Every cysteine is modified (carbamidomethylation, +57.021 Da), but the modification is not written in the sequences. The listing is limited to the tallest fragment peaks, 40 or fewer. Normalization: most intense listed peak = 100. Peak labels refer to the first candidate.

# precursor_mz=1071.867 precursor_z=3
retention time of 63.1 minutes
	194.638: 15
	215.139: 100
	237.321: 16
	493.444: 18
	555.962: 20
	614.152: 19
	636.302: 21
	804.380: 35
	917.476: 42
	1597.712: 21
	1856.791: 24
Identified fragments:
  215.139 y2
  636.302 b5
  804.380 b7
  917.476 b8
Peptide call: YDIPFPAIPEVGISGEEVTDVNWDEIIPV
Conf.: 60%
Neutral mass: 3212.579 Da

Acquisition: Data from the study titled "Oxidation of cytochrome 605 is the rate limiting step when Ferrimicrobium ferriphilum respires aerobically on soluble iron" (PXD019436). Biological source: Ferrimicrobium acidiphilum DSM 19497. Experimental condition: strain: DSM 19497; material: cells. Enzyme: trypsin. The mass spectrometer used was Orbitrap Fusion, with HCD as the fragmentation method.